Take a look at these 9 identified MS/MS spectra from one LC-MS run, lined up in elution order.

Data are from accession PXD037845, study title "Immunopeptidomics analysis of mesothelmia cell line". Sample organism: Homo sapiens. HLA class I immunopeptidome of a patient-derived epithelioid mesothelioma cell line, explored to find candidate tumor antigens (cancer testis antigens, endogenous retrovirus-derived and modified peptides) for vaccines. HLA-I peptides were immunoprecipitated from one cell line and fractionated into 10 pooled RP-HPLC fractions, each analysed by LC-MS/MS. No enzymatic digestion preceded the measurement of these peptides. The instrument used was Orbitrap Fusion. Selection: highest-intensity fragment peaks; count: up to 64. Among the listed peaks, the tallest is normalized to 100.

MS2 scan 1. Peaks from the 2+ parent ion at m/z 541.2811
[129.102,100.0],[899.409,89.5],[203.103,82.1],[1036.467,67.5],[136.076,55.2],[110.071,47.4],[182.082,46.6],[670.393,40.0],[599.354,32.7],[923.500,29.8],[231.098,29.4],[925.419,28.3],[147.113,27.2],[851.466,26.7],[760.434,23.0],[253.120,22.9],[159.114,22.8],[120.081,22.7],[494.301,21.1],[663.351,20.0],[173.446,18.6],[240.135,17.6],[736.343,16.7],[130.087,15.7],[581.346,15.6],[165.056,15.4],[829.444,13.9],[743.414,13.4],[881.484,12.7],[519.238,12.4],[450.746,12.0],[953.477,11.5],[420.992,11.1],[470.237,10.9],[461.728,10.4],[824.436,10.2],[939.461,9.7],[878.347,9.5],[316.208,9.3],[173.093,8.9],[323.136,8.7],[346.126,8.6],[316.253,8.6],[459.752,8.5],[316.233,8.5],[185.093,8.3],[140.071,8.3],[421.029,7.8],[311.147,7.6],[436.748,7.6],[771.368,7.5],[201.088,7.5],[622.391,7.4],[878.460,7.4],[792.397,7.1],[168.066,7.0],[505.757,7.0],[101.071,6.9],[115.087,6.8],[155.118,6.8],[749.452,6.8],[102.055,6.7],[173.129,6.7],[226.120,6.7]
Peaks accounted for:
182.082,y1
253.120,y2
494.301,y4
622.391,y5
851.466,y7
231.098,b2
346.126,b3
829.444,b7
450.746,b8++
203.103,a2
102.055,Imm-E
136.076,Imm-Y
Matches:
- TEDNKKLAY: confident, 99%
Formula: C47H76N12O17; Calculated mass: 1080.5451 Da; Bonds covered: 6 of 8; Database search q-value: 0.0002; Observed mass: 1080.548 Da

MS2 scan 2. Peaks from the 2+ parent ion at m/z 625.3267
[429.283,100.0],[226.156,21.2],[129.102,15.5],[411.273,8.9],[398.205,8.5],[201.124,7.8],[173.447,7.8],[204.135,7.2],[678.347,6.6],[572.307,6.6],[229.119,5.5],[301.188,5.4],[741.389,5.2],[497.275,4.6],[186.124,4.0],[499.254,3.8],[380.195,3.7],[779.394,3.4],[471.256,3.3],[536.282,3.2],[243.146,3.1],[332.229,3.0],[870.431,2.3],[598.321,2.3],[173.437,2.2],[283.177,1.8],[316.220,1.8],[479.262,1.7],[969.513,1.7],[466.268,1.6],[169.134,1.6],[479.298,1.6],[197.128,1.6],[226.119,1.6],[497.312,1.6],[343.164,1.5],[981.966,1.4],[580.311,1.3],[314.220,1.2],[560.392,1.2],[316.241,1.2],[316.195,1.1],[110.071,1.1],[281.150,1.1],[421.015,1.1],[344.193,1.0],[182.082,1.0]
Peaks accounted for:
182.082,y1
281.150,y2
466.268,y4
678.347,y6
779.394,y7
229.119,b2
343.164,b3
471.256,b4
572.307,b5
969.513,b9
201.124,a2
Matches:
- VENKTPDGKVY: probable, 90%
Formula: C55H88N14O19; Calculated mass: 1248.6350 Da; Bonds covered: 7 of 10; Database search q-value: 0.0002; Observed mass: 1248.639 Da

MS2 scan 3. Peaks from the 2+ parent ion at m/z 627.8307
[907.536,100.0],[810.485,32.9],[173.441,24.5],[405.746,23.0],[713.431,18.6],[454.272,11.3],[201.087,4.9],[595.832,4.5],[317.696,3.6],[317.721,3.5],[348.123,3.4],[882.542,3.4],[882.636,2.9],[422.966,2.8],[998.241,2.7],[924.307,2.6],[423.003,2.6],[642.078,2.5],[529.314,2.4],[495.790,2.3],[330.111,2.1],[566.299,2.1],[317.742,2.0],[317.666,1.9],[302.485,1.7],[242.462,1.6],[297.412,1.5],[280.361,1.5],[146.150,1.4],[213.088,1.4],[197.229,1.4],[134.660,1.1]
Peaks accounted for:
713.431,y6
810.485,y7
405.746,y7++
907.536,y8
454.272,y8++
201.087,b2
348.123,b3
330.111,b3-H2O
595.832,parent-CH4SO++
Matches:
- AEM(+15.99)PPPQSRLL: probable, 90%
Formula: C54H91N15O17S; Calculated mass: 1253.6438 Da; Bonds covered: 4 of 10; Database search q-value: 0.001; Observed mass: 1253.647 Da

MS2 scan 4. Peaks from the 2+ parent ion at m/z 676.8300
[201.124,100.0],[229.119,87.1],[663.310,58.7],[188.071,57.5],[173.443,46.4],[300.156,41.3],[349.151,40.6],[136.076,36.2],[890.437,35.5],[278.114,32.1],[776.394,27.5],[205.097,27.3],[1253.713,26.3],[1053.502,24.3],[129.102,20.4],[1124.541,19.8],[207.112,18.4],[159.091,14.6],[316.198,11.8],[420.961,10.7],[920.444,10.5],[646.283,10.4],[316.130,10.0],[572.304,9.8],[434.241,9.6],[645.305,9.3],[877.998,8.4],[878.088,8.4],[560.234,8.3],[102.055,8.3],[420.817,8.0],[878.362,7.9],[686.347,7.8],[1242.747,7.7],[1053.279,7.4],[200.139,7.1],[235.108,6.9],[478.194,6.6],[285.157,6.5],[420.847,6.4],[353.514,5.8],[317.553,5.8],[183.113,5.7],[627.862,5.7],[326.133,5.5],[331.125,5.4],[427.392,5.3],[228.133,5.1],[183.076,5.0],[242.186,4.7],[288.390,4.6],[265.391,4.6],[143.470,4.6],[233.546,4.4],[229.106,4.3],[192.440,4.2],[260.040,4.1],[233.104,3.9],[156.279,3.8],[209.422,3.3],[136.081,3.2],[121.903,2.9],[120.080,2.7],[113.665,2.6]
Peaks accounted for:
205.097,y1
663.310,y5
776.394,y6
890.437,y7
1053.502,y8
1124.541,y9
229.119,b2
300.156,b3
316.130,y2-H2O
645.305,y5-H2O
646.283,y5-NH3
560.234,b5-NH3
201.124,a2
200.139,internal-NI-CO
207.112,internal-AY-CO
228.133,internal-NI
235.108,internal-AY
242.186,internal-IK
278.114,internal-YN
331.125,internal-SNE
349.151,internal-AYN
478.194,internal-EAYN
102.055,Imm-E
136.076,Imm-Y
159.091,Imm-W
Matches:
- VEAYNIKSNEW: confident, 99%
Formula: C61H89N15O20; Calculated mass: 1351.6408 Da; Bonds covered: 6 of 10; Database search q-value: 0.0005; Observed mass: 1351.645 Da

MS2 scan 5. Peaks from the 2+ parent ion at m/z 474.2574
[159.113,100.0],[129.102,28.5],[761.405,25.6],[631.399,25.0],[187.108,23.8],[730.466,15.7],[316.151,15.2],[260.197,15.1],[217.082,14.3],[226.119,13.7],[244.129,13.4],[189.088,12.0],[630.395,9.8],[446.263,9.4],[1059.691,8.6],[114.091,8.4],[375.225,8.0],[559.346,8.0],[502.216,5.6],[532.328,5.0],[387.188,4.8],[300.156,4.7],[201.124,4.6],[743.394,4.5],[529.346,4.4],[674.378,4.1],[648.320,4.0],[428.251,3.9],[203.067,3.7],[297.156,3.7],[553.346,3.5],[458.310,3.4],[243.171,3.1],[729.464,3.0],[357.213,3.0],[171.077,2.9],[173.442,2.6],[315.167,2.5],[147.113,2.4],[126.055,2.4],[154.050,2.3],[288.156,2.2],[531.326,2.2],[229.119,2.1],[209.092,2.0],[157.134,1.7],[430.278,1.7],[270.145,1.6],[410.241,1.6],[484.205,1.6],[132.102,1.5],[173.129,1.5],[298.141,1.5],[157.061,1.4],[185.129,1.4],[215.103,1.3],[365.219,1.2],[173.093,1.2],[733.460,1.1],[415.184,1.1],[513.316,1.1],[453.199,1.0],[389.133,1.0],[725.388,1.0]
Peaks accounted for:
132.102,y1
260.197,y2
375.225,y3
446.263,y4
559.346,y5
674.378,y6
761.405,y7
187.108,b2
114.091,y1-H2O
243.171,y2-NH3
357.213,y3-H2O
428.251,y4-H2O
743.394,y7-H2O
159.113,a2
157.134,internal-LA-CO
185.129,internal-LA
201.124,internal-DL-CO
203.067,internal-SD
229.119,internal-DL
244.129,internal-DK
300.156,internal-DLA
315.167,internal-ADK
387.188,internal-SDLA
415.184,internal-DLAD
Matches:
- SVSDLADKL: confident, 99%
Formula: C40H70N10O16; Calculated mass: 946.4971 Da; Bonds covered: 7 of 8; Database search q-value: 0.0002; Observed mass: 946.500 Da
Probable co-eluting peptide: SEVTAALRV, 2+, precursor 473.27. Ions: b2 217.082, b3 316.151, y4 458.310, y5 529.346, y6 630.395, y7 729.464

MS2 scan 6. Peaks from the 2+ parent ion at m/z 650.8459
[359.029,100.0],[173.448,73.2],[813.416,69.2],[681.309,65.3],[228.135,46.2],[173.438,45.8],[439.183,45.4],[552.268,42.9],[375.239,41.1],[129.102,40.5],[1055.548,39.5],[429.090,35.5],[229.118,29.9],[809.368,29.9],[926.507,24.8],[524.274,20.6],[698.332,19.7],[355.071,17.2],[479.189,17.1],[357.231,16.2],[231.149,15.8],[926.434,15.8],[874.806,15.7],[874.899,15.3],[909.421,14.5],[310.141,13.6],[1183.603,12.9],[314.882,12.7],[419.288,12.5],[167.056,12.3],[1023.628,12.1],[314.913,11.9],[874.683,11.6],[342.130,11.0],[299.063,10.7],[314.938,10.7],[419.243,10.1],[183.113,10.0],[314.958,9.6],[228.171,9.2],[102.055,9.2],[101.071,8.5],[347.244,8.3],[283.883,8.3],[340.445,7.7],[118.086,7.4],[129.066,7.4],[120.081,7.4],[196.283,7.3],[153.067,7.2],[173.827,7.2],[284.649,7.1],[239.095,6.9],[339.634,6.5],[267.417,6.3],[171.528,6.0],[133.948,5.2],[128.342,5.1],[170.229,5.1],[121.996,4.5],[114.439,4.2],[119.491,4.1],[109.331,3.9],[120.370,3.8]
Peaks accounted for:
118.086,y1
228.171,b2
375.239,b3
813.416,b7
926.507,b8
1055.548,b9
1183.603,b10
228.135,y2-H2O
229.118,y2-NH3
909.421,y8-NH3
357.231,b3-H2O
347.244,a3
310.141,internal-PPD
342.130,internal-PDE
439.183,internal-PPDE
552.268,internal-PPDEI
681.309,internal-PPDEIE
101.071,Imm-Q
102.055,Imm-E
120.081,Imm-F
Matches:
- KVFPPDEIEQV: confident, 99%
Formula: C60H93N13O19; Calculated mass: 1299.6711 Da; Bonds covered: 6 of 10; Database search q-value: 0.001; Observed mass: 1299.677 Da

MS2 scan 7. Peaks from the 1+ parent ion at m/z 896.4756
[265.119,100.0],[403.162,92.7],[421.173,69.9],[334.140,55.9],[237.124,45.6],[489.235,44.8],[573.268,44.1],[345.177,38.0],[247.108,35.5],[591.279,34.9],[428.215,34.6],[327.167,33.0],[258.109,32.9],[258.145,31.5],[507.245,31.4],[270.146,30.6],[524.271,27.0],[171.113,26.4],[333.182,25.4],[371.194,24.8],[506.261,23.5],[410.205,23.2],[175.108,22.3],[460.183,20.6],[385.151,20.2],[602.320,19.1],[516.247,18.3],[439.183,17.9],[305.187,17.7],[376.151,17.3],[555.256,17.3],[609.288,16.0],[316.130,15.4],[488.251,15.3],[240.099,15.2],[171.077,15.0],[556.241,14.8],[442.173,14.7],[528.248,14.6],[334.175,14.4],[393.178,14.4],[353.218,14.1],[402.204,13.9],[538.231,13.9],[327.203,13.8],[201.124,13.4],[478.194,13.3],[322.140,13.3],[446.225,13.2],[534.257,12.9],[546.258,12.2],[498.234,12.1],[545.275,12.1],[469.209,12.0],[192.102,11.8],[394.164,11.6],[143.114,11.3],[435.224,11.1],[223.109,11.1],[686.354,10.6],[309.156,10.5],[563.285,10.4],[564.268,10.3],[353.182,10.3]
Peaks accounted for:
175.108,y2
265.119,b2
439.183,b4
609.288,b6
327.203,y4-H2O
421.173,b4-H2O
534.257,b5-H2O
591.279,b6-H2O
237.124,a2
258.145,internal-SIG
345.177,internal-SSIG
Matches:
- YTSSIGIGV: confident, 99%
Formula: C40H65N9O14; Calculated mass: 895.4651 Da; Bonds covered: 4 of 8; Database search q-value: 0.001; Observed mass: 895.468 Da

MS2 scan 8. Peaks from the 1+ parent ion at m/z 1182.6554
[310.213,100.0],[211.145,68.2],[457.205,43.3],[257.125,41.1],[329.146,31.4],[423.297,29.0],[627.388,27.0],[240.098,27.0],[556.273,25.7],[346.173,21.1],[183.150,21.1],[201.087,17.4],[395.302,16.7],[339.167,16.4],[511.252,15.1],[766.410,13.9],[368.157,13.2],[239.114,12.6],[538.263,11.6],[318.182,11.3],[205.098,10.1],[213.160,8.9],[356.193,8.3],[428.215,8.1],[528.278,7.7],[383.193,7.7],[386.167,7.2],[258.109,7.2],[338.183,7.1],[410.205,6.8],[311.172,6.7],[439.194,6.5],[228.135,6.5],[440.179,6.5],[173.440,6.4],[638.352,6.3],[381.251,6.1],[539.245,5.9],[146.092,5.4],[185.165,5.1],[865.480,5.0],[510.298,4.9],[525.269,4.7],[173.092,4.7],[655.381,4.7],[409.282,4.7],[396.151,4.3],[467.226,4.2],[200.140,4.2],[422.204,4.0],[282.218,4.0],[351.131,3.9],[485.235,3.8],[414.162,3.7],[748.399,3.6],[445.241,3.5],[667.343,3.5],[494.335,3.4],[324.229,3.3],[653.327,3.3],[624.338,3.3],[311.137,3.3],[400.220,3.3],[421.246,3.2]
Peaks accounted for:
205.098,y1
318.182,y2
627.388,y5
201.087,b2
329.146,b3
457.205,b4
556.273,b5
653.327,b6
766.410,b7
865.480,b8
538.263,b5-H2O
539.245,b5-NH3
748.399,b7-H2O
173.092,a2
528.278,a5
310.213,internal-VPL
356.193,internal-QQV
368.157,internal-EQQ-H2O
386.167,internal-EQQ
409.282,internal-VPLV
423.297,internal-PLVL
485.235,internal-EQQV
Matches:
- AEQQVPLVLW: confident, 99%
Formula: C56H87N13O15; Calculated mass: 1181.6445 Da; Bonds covered: 8 of 9; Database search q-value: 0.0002; Observed mass: 1181.648 Da

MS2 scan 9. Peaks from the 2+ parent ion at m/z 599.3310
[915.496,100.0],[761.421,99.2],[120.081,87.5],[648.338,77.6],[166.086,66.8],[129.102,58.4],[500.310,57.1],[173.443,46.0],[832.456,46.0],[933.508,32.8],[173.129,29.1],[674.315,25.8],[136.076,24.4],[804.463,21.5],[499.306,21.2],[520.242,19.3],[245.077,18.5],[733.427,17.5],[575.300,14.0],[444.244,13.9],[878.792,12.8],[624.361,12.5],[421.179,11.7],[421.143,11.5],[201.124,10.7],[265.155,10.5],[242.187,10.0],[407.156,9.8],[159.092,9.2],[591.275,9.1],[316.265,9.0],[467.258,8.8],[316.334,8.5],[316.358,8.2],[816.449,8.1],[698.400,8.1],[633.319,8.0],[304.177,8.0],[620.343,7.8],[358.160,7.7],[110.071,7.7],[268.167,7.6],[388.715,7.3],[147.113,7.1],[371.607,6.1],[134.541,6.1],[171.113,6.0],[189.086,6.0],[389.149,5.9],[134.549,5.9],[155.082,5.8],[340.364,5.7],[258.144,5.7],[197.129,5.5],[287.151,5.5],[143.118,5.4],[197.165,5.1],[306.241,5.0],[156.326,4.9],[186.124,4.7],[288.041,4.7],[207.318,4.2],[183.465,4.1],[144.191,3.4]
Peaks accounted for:
166.086,y1
265.155,y2
242.187,b2
444.244,b4
648.338,b6
761.421,b7
832.456,b8
933.508,b9
467.258,b9++
287.151,b5-H2O++
915.496,b9-H2O
620.343,a6
733.427,a7
804.463,a8
143.118,internal-GL-CO
171.113,internal-GL
173.129,internal-IS-CO
201.124,internal-IS
407.156,internal-SDFG
120.081,Imm-F
Matches:
- KISDFGLATVF: confident, 99%
Formula: C57H88N12O16; Calculated mass: 1196.6441 Da; Bonds covered: 7 of 10; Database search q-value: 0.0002; Observed mass: 1196.647 Da